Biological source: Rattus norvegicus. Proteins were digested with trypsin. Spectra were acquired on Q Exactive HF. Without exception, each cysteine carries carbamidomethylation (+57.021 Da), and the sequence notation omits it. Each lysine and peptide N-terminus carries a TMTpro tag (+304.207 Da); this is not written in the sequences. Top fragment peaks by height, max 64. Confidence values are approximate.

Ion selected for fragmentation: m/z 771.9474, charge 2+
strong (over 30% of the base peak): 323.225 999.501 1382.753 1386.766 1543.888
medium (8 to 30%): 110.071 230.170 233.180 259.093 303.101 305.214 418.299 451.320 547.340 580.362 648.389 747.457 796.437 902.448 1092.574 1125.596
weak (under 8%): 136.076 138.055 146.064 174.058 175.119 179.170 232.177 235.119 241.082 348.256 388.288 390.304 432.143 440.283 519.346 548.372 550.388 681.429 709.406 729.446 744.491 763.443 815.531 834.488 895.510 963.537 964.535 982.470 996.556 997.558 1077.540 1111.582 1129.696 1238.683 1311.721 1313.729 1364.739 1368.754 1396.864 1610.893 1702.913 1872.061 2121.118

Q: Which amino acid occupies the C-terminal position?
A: Lysine, written K.

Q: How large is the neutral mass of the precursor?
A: With 1.00728 as the proton mass, (m/z − 1.00728) × 2 = 1541.880 Da.

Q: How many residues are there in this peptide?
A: Its length is 8 residues.

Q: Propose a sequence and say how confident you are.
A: LETVSEEK
Est. probability: 0.99

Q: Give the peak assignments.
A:
intact tag	305.214
a1	390.304
b1	418.299
y1	451.320
a2	519.346
b2	547.340
y2	580.362
b3	648.389
y3	709.406
b4-H2O	729.446
b4	747.457
y4	796.437
b5	834.488
y5	895.510
b6	963.537
b6 13C	964.535
y6	996.556
y6 13C	997.558
b7	1092.574
y7	1125.596

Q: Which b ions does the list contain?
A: b1, b2, b3, b4, b5, b6 and b7.

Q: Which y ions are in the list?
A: y1, y2, y3, y4, y5, y6 and y7.

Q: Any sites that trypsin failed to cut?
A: No missed sites.